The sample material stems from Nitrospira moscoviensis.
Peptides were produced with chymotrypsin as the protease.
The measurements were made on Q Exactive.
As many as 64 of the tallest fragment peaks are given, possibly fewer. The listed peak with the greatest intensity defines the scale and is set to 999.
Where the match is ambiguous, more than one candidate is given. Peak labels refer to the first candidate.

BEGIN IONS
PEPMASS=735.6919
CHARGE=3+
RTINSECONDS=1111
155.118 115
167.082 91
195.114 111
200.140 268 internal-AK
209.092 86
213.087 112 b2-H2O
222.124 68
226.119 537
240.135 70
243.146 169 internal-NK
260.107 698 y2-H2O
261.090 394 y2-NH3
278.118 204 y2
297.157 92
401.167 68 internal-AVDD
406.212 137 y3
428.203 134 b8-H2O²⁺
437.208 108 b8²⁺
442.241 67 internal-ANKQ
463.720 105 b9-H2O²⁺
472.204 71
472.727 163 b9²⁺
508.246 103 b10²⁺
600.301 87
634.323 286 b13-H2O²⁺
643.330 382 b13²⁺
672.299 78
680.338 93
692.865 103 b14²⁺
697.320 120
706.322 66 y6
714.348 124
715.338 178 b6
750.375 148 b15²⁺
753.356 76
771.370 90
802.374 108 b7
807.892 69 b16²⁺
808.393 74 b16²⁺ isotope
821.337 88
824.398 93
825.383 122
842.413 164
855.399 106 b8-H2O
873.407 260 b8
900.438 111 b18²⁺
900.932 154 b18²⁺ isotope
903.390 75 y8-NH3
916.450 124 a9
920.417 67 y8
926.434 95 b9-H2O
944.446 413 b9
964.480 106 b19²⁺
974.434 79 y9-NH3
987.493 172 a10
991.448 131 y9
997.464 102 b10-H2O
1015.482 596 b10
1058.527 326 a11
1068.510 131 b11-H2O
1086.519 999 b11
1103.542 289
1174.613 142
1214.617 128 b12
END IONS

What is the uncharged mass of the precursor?
Neutral mass = 3 × (m/z − 1.00728) = 2204.054 Da.

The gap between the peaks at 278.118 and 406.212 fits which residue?
The difference is 128.094, which corresponds to lysine (K), residue mass 128.095.

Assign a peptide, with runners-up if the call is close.
1. ETARQESAAAAKAVDDANKQM (0.99)

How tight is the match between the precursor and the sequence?
Theory gives m/z 735.6903; the error is then +2.1 ppm.

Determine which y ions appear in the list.
y2, y3, y6, y8 and y9.